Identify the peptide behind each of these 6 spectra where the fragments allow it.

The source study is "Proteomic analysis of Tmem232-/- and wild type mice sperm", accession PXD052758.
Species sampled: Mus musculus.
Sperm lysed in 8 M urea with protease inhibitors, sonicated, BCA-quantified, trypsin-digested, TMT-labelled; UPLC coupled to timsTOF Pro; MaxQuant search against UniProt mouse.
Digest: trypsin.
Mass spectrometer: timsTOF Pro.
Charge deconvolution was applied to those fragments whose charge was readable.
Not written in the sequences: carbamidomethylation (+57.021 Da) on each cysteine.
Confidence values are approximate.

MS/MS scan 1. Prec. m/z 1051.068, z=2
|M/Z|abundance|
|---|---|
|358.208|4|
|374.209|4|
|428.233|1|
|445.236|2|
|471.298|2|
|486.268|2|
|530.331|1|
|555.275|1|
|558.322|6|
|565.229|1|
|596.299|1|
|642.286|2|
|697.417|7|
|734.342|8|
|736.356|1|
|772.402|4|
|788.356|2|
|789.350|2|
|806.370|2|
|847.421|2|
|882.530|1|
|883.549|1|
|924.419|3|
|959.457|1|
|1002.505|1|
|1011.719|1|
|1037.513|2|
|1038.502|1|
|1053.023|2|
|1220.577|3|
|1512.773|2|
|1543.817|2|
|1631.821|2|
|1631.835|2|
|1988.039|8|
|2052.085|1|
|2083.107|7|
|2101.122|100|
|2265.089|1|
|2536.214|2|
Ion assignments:
374.209 → y3
734.342 → y7
847.421 → y8
1220.577 → y12
1543.817 → y15
772.402 → y15^2
1988.039 → y19
358.208 → b3
471.298 → b4
558.322 → b5
530.331 → a5
2101.122 → precursor
Peptide candidates: {"IPFISPLLSAQSISTGN(deam)QAR": 0.85, "anything else": 0.15}
Protein: Acrosin-binding protein (Acrbp, Q3V140) | Protein's organism: Mus musculus

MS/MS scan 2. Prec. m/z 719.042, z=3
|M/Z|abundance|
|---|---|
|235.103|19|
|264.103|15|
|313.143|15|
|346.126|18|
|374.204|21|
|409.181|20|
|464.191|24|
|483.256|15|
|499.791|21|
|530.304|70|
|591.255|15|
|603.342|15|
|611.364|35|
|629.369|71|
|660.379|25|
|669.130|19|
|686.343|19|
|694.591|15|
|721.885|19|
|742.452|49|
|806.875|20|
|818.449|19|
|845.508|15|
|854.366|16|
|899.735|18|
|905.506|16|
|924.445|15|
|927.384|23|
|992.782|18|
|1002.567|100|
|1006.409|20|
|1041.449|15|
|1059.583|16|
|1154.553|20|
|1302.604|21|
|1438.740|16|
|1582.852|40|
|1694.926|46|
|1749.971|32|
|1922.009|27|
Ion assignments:
530.304 → y5
629.369 → y6
742.452 → y7
905.506 → y8
1002.567 → y9
818.449 → y14^2
235.103 → b2
927.384 → b8
374.204 → int LPY
Peptide candidates: {"SFGDLQEQILPYLVGVAQR with a sodium ion in place of a proton (+21.982 Da) (unlocalised)": 0.40, "anything else": 0.60}

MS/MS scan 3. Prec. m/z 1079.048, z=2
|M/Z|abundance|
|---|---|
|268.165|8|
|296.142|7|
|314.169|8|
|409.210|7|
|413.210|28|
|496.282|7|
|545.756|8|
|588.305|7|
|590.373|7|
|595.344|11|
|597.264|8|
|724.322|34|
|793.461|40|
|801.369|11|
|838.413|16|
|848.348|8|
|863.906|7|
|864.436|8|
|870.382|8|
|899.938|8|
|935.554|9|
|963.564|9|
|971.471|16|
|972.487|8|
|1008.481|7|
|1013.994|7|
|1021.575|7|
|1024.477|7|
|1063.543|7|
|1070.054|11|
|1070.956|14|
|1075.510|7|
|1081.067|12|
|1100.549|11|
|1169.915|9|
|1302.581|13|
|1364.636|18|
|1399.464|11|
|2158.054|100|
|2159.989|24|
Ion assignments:
724.322 → y6
1364.636 → y13
413.210 → b5
793.461 → b9
963.564 → b11
1070.054 → precursor-H2O^2
268.165 → int AVP
Peptide candidates: {"QGGAVPIGIGIGNADISEM(ox)QTI": 0.60, "anything else": 0.40}

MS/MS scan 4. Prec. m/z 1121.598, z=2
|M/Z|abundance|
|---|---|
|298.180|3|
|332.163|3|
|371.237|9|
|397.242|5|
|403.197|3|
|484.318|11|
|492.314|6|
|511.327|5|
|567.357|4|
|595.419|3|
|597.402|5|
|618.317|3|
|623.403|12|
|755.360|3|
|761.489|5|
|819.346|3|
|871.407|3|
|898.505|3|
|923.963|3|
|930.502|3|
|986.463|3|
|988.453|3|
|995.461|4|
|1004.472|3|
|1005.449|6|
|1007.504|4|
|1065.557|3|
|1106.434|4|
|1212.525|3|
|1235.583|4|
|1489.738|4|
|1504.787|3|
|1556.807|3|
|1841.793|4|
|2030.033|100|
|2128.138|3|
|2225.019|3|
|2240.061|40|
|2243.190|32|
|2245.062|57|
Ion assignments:
371.237 → y3
484.318 → y4
597.402 → y5
1235.583 → y10
618.317 → y10^2
2030.033 → y18
397.242 → b4
623.403 → b6
492.314 → b5-H2O
761.489 → b8-H2O
Peptide candidates: {"IVPSIIGVNNQ(deam)ECGYILPVR": 0.45, "IVPSIIGVNN(deam)QECGYILPVR": 0.25, "IVPSIIGVN(deam)NQECGYILPVR": 0.20, "anything else": 0.10}
Positional isomers that this scan does not fully resolve.
Protein: Carboxylesterase 5A (Ces5a, Q6AW46) | Protein's organism: Mus musculus

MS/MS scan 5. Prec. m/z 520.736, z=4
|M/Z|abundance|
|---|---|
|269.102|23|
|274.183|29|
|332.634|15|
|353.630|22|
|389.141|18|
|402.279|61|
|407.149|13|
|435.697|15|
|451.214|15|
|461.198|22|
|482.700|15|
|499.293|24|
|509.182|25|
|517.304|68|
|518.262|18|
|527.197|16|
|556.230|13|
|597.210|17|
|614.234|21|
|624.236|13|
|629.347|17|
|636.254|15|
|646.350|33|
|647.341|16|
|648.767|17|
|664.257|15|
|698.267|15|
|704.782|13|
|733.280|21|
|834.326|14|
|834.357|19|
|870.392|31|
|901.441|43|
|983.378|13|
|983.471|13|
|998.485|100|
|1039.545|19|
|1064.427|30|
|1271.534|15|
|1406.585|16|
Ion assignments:
402.279 → y3
517.304 → y4
646.350 → y5
901.441 → y8
451.214 → y8^2
998.485 → y9
499.293 → y4-H2O
482.700 → b8-NH3^2
1064.427 → b9-H2O
527.197 → int HTQC
597.210 → int PD(-h2o)SAED
Peptide candidates: {"VMHTQCHSTPD(-h2o)SAEDVRK": 0.20, "VMHTQCHSTPDS(-h2o)AEDVRK": 0.15, "anything else": 0.65}
Positional isomers that this scan does not fully resolve.

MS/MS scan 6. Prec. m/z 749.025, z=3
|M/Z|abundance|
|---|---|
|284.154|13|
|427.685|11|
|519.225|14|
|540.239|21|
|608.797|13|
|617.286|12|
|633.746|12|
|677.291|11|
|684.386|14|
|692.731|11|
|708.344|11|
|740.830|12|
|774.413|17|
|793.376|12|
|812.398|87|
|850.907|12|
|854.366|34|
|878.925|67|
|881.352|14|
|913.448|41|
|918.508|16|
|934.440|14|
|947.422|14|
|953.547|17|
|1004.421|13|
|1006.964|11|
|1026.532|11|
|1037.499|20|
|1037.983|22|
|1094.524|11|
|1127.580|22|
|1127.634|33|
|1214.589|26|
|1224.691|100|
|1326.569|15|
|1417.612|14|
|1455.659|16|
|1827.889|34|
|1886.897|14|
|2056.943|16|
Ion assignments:
812.398 → y7
913.448 → y8
1026.532 → y9
1127.580 → y10
878.925 → y16^2
1004.421 → b10
934.440 → y17-H2O^2
2056.943 → y19-NH3
Peptide candidates: {"VASTEGDQTDITLTGLESNHR picked at isotope +1": 0.75, "VASTEGDQ(deam)TDITLTGLESNHR": 0.10, "anything else": 0.15}
A deamidated peptide is hard to tell from a heavier isotope of the unmodified one.
Protein: Tenascin XB (Tnxb, A0A5F8MPH8) | Protein's organism: Mus musculus